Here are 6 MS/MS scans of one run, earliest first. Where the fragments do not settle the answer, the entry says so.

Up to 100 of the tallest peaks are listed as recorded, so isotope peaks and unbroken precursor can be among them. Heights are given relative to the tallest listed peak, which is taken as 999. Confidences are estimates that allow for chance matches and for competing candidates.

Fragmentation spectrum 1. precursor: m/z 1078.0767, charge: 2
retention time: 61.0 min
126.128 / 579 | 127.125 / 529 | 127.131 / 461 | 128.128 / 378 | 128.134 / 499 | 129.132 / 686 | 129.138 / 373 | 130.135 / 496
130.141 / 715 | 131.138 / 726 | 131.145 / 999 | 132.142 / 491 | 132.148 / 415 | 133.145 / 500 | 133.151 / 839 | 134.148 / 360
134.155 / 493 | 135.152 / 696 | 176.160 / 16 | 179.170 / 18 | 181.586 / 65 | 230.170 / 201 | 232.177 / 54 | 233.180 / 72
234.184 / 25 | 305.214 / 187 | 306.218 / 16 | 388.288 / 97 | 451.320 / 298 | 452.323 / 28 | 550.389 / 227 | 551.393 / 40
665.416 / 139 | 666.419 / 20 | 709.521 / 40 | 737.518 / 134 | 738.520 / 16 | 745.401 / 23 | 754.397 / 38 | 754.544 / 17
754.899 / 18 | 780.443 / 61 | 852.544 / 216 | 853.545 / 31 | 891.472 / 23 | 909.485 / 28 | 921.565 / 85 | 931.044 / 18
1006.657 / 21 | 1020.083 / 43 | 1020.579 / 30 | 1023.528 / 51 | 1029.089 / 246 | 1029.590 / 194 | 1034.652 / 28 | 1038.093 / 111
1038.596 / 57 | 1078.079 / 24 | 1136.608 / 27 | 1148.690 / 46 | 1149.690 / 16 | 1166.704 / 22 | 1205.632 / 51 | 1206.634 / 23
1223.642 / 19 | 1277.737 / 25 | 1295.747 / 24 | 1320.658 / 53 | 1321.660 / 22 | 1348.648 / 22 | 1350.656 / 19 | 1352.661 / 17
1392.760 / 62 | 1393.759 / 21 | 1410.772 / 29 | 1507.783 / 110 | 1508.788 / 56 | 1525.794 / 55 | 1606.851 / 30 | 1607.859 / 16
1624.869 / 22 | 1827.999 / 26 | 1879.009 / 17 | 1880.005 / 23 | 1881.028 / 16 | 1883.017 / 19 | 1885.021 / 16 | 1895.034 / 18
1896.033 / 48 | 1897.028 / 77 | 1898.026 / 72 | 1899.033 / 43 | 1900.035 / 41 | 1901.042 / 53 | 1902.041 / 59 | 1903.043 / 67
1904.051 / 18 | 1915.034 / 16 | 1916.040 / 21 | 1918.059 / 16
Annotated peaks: y1 = 451.320, y2 = 550.389, y3 = 665.416, y4 = 780.443, y5 = 909.485, y6 = 1023.528, y7 = 1136.608, b1 = 737.518, b2 = 852.544, y5-H2O = 891.472, y8-H3PO4 = 1205.632, y9-H3PO4 = 1320.658, b3-H3PO4 = 921.565, b4-H3PO4 = 1034.652, b5-H3PO4 = 1148.690, b6-H3PO4 = 1277.737, b7-H3PO4 = 1392.760, b8-H3PO4 = 1507.783, b8-H3PO4^2+ = 754.397, b9-H3PO4 = 1606.851, a1 = 709.521, precursor-H3PO4^2+ = 1029.089, precursor^2+ = 1078.079, tag ion = 305.214, tag reporter = 126.128, tag reporter = 127.125, tag reporter = 127.131, tag reporter = 128.128, tag reporter = 128.134, tag reporter = 129.132, tag reporter = 129.138, tag reporter = 130.135, tag reporter = 130.141, tag reporter = 131.138, tag reporter = 131.145, tag reporter = 132.142, tag reporter = 132.148, tag reporter = 133.145, tag reporter = 133.151, tag reporter = 134.148, tag reporter = 134.155, tag reporter = 135.152, tag ion M+1 = 306.218, y1 M+1 = 452.323, y2 M+1 = 551.393, y3 M+1 = 666.419, b1 M+1 = 738.520, b8-H3PO4^2+ M+1 = 754.899, b2 M+1 = 853.545, precursor-H3PO4^2+ M+1 = 1029.590, b5-H3PO4 M+1 = 1149.690, y8-H3PO4 M+1 = 1206.634, y9-H3PO4 M+1 = 1321.660, b7-H3PO4 M+1 = 1393.759, b8-H3PO4 M+1 = 1508.788, b9-H3PO4 M+1 = 1607.859
Rank 1: [+304.2071]-K[+304.2071]DS[+79.9663]LNEDDVK[+304.2071] (high, 99%)
Bond coverage: 9 of 9 | Observed mass: 2154.139 Da

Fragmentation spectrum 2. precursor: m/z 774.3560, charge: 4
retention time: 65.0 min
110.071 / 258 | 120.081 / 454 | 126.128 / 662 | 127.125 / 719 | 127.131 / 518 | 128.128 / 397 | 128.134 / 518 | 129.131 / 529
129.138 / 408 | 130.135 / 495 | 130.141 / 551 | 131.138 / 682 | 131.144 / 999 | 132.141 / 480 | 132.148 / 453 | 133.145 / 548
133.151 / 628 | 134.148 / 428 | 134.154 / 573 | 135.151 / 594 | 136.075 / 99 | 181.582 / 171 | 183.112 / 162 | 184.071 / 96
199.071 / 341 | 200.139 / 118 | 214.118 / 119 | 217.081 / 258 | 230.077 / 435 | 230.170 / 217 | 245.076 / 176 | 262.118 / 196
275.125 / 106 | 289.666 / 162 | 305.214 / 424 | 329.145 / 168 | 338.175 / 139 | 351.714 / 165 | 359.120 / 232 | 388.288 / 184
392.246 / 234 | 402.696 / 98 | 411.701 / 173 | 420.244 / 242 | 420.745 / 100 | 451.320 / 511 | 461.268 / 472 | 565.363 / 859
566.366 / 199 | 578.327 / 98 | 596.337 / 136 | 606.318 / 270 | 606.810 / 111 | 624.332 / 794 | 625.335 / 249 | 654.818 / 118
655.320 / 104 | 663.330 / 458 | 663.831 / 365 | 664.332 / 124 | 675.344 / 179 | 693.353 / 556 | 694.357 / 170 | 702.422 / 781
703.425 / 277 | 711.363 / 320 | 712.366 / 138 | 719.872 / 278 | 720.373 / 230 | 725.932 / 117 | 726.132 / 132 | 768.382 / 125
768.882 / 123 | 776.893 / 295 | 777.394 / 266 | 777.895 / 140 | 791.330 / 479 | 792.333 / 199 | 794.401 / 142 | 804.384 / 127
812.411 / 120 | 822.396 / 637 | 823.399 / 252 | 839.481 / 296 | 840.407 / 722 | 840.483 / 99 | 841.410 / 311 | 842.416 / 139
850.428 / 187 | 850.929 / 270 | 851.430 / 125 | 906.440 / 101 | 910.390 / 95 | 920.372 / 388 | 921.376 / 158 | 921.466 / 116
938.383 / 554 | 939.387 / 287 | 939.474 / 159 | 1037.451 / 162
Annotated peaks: y1 = 451.320, y2 = 565.363, y3 = 702.422, y3^2+ = 351.714, y4 = 839.481, y4^2+ = 420.244, y8^2+ = 663.330, y9^2+ = 719.872, y10^2+ = 776.893, y11^2+ = 850.428, b1 = 392.246, b5 = 938.383, b6 = 1037.451, y8-NH3^2+ = 654.818, y10-NH3^2+ = 768.382, y12-NH3^2+ = 906.440, b2-H3PO4 = 461.268, b3-H3PO4 = 624.332, b4-H3PO4 = 711.363, b4-H2O = 791.330, b5-H3PO4 = 840.407, b5-H2O = 920.372, b6-H3PO4 = 939.474, a5 = 910.390, internal SE-H2O = 199.071, internal VN = 214.118, internal SE = 217.081, internal ND = 230.077, internal DE = 245.076, internal FN = 262.118, internal HH = 275.125, internal VND = 329.145, internal NDE = 359.120, imm H = 110.071, imm F = 120.081, imm Y = 136.075, tag ion = 305.214, tag reporter = 126.128, tag reporter = 127.125, tag reporter = 127.131, tag reporter = 128.128, tag reporter = 128.134, tag reporter = 129.131, tag reporter = 129.138, tag reporter = 130.135, tag reporter = 130.141, tag reporter = 131.138, tag reporter = 131.144, tag reporter = 132.141, tag reporter = 132.148, tag reporter = 133.145, tag reporter = 133.151, tag reporter = 134.148, tag reporter = 134.154, tag reporter = 135.151, y4^2+ M+1 = 420.745, y2 M+1 = 566.366, b3-H3PO4 M+1 = 625.335, y8-NH3^2+ M+1 = 655.320, y8^2+ M+1 = 663.831, y8^2+ M+2 = 664.332, y3 M+1 = 703.425, b4-H3PO4 M+1 = 712.366, y9^2+ M+1 = 720.373, y10-NH3^2+ M+1 = 768.882, y10^2+ M+1 = 777.394, y10^2+ M+2 = 777.895, b4-H2O M+1 = 792.333, y4 M+1 = 840.483, b5-H3PO4 M+1 = 841.410, b5-H3PO4 M+2 = 842.416, y11^2+ M+1 = 850.929, y11^2+ M+2 = 851.430, b5-H2O M+1 = 921.376, b5 M+1 = 939.387
Rank 1: [+304.2071]-SS[+79.9663]YSEVNDEFNINNEEHHNK[+304.2071] (high, 98%)
Bond coverage: 11 of 19 | Observed mass: 3093.395 Da

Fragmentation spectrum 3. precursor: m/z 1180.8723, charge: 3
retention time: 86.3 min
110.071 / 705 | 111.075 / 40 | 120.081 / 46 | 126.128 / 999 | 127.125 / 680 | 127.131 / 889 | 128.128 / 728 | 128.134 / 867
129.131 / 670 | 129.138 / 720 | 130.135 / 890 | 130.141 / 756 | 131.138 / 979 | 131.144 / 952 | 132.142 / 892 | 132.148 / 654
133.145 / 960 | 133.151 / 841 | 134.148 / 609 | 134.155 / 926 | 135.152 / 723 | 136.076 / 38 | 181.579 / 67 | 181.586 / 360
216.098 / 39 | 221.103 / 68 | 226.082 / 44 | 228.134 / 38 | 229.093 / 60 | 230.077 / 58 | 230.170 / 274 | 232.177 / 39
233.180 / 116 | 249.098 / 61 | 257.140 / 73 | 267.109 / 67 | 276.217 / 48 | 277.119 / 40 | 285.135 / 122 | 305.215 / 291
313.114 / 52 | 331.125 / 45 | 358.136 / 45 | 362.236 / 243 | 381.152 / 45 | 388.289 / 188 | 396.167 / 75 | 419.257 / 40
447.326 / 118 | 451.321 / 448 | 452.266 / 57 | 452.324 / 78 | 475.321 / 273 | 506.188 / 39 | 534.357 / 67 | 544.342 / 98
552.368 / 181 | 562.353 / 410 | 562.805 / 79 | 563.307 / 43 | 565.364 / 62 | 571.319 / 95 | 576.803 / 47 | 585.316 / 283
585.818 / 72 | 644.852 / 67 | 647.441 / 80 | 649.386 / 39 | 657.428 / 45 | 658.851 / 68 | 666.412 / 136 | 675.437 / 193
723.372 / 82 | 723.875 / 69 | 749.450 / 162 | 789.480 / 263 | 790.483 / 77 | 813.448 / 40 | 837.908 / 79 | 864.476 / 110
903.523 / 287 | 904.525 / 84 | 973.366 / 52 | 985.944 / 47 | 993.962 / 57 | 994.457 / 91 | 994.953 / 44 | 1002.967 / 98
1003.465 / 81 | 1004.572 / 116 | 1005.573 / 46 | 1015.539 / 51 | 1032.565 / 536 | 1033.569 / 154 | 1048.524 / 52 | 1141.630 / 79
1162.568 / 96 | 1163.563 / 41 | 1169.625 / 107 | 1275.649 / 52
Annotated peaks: y1 = 451.321, y2 = 552.368, y3 = 666.412, y4 = 813.448, b1 = 362.236, b2 = 475.321, b3 = 562.353, b4 = 675.437, b5 = 789.480, b6 = 903.523, b7 = 1032.565, b8 = 1169.625, b8^2+ = 585.316, b9^2+ = 658.851, b10^2+ = 723.372, b12^2+ = 837.908, b15^2+ = 1002.967, y3-NH3 = 649.386, y4-CH4SO = 749.450, y5-CH4SO = 864.476, b3-H2O = 544.342, b4-H2O = 657.428, b7-NH3 = 1015.539, b8-NH3^2+ = 576.803, b15-H2O^2+ = 993.962, b15-NH3^2+ = 994.457, a2 = 447.326, a3 = 534.357, a4 = 647.441, a7 = 1004.572, a8 = 1141.630, internal TN = 216.098, internal LN = 228.134, internal NN = 229.093, internal ND = 230.077, internal EH-H2O = 249.098, internal HF-CO = 257.140, internal EH = 267.109, internal FE = 277.119, internal HF = 285.135, internal NDT-H2O = 313.114, internal NDT = 331.125, internal NNE = 358.136, internal NEH = 381.152, internal FEND = 506.188, imm H = 110.071, imm F = 120.081, tag ion = 305.215, tag reporter = 126.128, tag reporter = 127.125, tag reporter = 127.131, tag reporter = 128.128, tag reporter = 128.134, tag reporter = 129.131, tag reporter = 129.138, tag reporter = 130.135, tag reporter = 130.141, tag reporter = 131.138, tag reporter = 131.144, tag reporter = 132.142, tag reporter = 132.148, tag reporter = 133.145, tag reporter = 133.151, tag reporter = 134.148, tag reporter = 134.155, tag reporter = 135.152, imm H M+1 = 111.075, y1 M+1 = 452.324, b8^2+ M+1 = 585.818, b10^2+ M+1 = 723.875, b5 M+1 = 790.483, b6 M+1 = 904.525, b15-NH3^2+ M+1 = 994.953, b15^2+ M+1 = 1003.465, a7 M+1 = 1005.573, b7 M+1 = 1033.569
Rank 1: [+304.2071]-GISLNNEHFENDTNDVLNS[+79.9663]DDM[+15.9949]NTK[+304.2071] (fairly high, 95%)
Bond coverage: 16 of 24 | Observed mass: 3539.595 Da

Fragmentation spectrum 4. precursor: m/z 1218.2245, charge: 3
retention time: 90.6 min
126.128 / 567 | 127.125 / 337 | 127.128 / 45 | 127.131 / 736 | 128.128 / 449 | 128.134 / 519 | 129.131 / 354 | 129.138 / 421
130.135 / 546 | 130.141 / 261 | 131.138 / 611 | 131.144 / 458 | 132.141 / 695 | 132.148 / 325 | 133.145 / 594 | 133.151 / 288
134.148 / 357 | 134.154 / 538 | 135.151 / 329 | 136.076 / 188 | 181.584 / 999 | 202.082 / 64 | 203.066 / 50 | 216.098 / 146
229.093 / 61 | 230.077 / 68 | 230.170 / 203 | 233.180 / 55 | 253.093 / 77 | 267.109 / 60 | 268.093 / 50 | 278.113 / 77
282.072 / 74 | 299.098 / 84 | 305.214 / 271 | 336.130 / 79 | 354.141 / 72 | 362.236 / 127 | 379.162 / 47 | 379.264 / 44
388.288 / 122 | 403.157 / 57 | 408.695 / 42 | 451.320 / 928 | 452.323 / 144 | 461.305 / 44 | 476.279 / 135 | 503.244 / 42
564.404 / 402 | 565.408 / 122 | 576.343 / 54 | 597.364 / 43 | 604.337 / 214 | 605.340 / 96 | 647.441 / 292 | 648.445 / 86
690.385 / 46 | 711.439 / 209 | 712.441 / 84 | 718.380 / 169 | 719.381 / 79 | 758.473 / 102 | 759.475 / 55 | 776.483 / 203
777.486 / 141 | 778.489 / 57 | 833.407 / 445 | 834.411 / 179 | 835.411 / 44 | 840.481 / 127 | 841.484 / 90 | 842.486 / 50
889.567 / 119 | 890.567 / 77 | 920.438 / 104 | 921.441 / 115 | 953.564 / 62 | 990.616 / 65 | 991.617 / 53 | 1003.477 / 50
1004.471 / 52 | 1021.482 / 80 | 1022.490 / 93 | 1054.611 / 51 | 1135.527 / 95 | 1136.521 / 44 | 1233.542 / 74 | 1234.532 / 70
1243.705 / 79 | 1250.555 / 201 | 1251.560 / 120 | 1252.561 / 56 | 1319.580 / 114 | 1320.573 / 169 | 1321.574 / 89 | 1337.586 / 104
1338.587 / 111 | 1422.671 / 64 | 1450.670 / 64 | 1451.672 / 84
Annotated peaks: y1 = 451.320, y2 = 564.404, y3 = 711.439, y4 = 840.481, y5 = 953.564, y6 = 1054.611, b1 = 362.236, b2 = 476.279, b3 = 604.337, b4 = 718.380, b5 = 833.407, b6 = 920.438, b7 = 1021.482, b8 = 1135.527, b9 = 1250.555, b10 = 1337.586, b11 = 1450.670, y3-CH4SO = 647.441, y4-CH4SO = 776.483, y5-CH4SO = 889.567, y6-CH4SO = 990.616, b7-H2O = 1003.477, b10-H2O = 1319.580, a3 = 576.343, a4 = 690.385, a11 = 1422.671, internal SN = 202.082, internal DS = 203.066, internal TN = 216.098, internal NN = 229.093, internal ND = 230.077, internal YN = 278.113, internal YNT = 379.162, internal SSNN = 403.157, imm Y = 136.076, tag ion = 305.214, tag reporter = 126.128, tag reporter = 127.125, tag reporter = 127.128, tag reporter = 127.131, tag reporter = 128.128, tag reporter = 128.134, tag reporter = 129.131, tag reporter = 129.138, tag reporter = 130.135, tag reporter = 130.141, tag reporter = 131.138, tag reporter = 131.144, tag reporter = 132.141, tag reporter = 132.148, tag reporter = 133.145, tag reporter = 133.151, tag reporter = 134.148, tag reporter = 134.154, tag reporter = 135.151, y1 M+1 = 452.323, y2 M+1 = 565.408, b3 M+1 = 605.340, y3-CH4SO M+1 = 648.445, y3 M+1 = 712.441, b4 M+1 = 719.381, y4-CH4SO M+1 = 777.486, y4-CH4SO M+2 = 778.489, b5 M+1 = 834.411, b5 M+2 = 835.411, y4 M+1 = 841.484, y4 M+2 = 842.486, y5-CH4SO M+1 = 890.567, b6 M+1 = 921.441, y6-CH4SO M+1 = 991.617, b7 M+1 = 1022.490, b8 M+1 = 1136.521, b9 M+1 = 1251.560, b9 M+2 = 1252.561, b10-H2O M+1 = 1320.573, b10-H2O M+2 = 1321.574, b10 M+1 = 1338.587, b11 M+1 = 1451.672
Rank 1: [+304.2071]-GNQNDSTNDSIYNTSSNNSS[+79.9663]NTLEM[+15.9949]LK[+304.2071] (low, 40%); [+304.2071]-GNQNDSTNDSIYNTSSNNS[+79.9663]SNTLEM[+15.9949]LK[+304.2071] (very low, 35%); [+304.2071]-GNQNDSTNDSIYNTS[+79.9663]SNNSSNTLEM[+15.9949]LK[+304.2071] (very low, 10%); [+304.2071]-GNQNDSTNDSIYNTSS[+79.9663]NNSSNTLEM[+15.9949]LK[+304.2071] (very low, 5%)
Positional isomers that this scan does not fully resolve.
Observed mass: 3651.652 Da

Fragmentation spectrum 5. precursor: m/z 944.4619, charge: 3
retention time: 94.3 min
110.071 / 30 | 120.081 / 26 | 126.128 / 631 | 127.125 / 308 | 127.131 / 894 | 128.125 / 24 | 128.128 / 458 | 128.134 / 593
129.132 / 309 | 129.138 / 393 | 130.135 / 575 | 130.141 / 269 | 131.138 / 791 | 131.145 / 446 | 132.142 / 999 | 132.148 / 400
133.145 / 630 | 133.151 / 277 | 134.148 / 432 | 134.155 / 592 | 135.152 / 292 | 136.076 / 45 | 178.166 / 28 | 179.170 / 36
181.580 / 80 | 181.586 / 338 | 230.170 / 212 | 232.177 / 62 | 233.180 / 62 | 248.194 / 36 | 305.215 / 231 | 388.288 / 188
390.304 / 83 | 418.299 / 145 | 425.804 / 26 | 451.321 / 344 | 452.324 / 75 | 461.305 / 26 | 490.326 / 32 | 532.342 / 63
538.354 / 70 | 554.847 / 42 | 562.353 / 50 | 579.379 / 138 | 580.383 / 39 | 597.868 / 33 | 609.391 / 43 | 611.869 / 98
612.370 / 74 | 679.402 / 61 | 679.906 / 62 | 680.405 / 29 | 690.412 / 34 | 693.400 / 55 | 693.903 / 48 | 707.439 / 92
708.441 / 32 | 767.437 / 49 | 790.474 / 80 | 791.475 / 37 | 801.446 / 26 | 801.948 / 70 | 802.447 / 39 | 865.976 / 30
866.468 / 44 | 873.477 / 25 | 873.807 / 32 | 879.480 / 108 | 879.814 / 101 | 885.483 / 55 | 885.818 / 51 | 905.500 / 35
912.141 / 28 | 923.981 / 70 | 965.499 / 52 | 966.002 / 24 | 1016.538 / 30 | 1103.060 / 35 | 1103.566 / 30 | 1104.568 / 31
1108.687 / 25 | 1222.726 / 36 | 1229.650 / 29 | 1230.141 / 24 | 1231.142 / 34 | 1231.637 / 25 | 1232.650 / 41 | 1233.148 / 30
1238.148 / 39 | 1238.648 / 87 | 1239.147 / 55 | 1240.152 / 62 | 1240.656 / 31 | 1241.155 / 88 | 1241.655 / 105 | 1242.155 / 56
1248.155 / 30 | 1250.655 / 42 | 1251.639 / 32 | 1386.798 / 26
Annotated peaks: y1 = 451.321, y2 = 579.379, y3 = 707.439, b1 = 418.299, b2^2+ = 425.804, b3^2+ = 490.326, b4 = 1108.687, b4^2+ = 554.847, b5 = 1222.726, b5^2+ = 611.869, b6^2+ = 693.400, y2-NH3 = 562.353, y3-NH3 = 690.412, y4-H3PO4 = 790.474, y5-H3PO4 = 905.500, b8-H3PO4^2+ = 801.446, a1 = 390.304, imm F = 120.081, imm Y = 136.076, tag ion = 305.215, tag reporter = 126.128, tag reporter = 127.125, tag reporter = 127.131, tag reporter = 128.125, tag reporter = 128.128, tag reporter = 128.134, tag reporter = 129.132, tag reporter = 129.138, tag reporter = 130.135, tag reporter = 130.141, tag reporter = 131.138, tag reporter = 131.145, tag reporter = 132.142, tag reporter = 132.148, tag reporter = 133.145, tag reporter = 133.151, tag reporter = 134.148, tag reporter = 134.155, tag reporter = 135.152, y1 M+1 = 452.324, y2 M+1 = 580.383, b5^2+ M+1 = 612.370, b6^2+ M+1 = 693.903, y3 M+1 = 708.441, y4-H3PO4 M+1 = 791.475
Rank 1: [+304.2071]-IK[+304.2071]EENYFS[+79.9663]EDT[+79.9663]QQK[+304.2071] (high, 98%)
Bond coverage: 9 of 13 | Observed mass: 2830.364 Da

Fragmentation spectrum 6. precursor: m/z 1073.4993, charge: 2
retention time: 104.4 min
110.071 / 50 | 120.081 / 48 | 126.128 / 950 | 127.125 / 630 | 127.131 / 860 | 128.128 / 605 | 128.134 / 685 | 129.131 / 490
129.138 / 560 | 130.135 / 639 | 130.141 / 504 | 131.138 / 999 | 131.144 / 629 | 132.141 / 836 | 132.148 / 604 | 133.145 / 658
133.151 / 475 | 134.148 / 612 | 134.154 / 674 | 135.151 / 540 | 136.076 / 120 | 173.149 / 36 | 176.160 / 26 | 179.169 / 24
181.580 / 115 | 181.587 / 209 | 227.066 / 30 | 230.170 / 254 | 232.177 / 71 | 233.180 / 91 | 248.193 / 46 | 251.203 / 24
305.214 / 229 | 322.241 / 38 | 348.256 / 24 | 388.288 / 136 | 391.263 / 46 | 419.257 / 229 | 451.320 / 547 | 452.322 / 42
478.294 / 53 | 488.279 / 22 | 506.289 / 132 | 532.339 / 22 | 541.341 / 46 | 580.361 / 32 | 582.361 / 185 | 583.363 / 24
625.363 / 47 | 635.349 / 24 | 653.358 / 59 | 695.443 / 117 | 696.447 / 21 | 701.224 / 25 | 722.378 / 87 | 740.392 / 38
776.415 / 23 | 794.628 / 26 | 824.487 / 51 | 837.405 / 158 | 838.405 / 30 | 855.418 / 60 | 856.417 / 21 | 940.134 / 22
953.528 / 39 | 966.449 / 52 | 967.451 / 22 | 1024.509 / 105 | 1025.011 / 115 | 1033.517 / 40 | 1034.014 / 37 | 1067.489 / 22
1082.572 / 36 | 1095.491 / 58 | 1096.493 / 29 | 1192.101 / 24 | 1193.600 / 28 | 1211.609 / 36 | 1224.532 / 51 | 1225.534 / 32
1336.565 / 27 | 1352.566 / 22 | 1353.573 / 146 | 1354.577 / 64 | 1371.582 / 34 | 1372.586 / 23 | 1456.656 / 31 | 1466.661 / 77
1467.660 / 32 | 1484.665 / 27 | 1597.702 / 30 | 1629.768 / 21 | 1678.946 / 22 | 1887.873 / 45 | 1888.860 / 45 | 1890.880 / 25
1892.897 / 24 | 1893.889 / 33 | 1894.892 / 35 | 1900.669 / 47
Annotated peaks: y1 = 451.320, y2 = 582.361, y3 = 695.443, y4 = 824.487, y5 = 953.528, y6 = 1082.572, y7 = 1211.609, b1 = 419.257, b2 = 506.289, b3 = 653.358, y7-H2O = 1193.600, y11-H3PO4 = 1629.768, b2-H2O = 488.279, b3-H2O = 635.349, b4-H3PO4 = 722.378, b5-H3PO4 = 837.405, b6-H3PO4 = 966.449, b7-H3PO4 = 1095.491, b8-H3PO4 = 1224.532, b9-H3PO4 = 1353.573, b10-H3PO4 = 1466.661, b11-H3PO4 = 1597.702, a1 = 391.263, a2 = 478.294, a3 = 625.363, precursor-H3PO4^2+ = 1024.509, imm F = 120.081, tag ion = 305.214, tag reporter = 126.128, tag reporter = 127.125, tag reporter = 127.131, tag reporter = 128.128, tag reporter = 128.134, tag reporter = 129.131, tag reporter = 129.138, tag reporter = 130.135, tag reporter = 130.141, tag reporter = 131.138, tag reporter = 131.144, tag reporter = 132.141, tag reporter = 132.148, tag reporter = 133.145, tag reporter = 133.151, tag reporter = 134.148, tag reporter = 134.154, tag reporter = 135.151, y1 M+1 = 452.322, y2 M+1 = 583.363, y3 M+1 = 696.447, b5-H3PO4 M+1 = 838.405, b6-H3PO4 M+1 = 967.451, precursor-H3PO4^2+ M+1 = 1025.011, b7-H3PO4 M+1 = 1096.493, b8-H3PO4 M+1 = 1225.534, b9-H3PO4 M+1 = 1354.577, b10-H3PO4 M+1 = 1467.660
Rank 1: [+304.2071]-NSFS[+79.9663]DEEEELMK[+304.2071] (high, 99%)
Bond coverage: 10 of 11 | Observed mass: 2144.984 Da

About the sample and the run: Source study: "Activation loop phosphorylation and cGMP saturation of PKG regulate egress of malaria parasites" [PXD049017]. Organism: Plasmodium falciparum 3D7. Experimental condition: strain: 3D7; material: schizonts; treatment: compound 2 for 2 h then washout for 15 min; extract: phosphopeptides (SMOAC TiO2 and Fe-NTA), high pH reversed-phase fraction; tmt mix: PKG-GFP control, pkg T695A and pkg T695E lines (rapamycin treated), 3 biological x 2 technical replicates; fraction: 4. Protein digestion was performed with trypsin. Instrument and fragmentation method: Orbitrap Eclipse, HCD.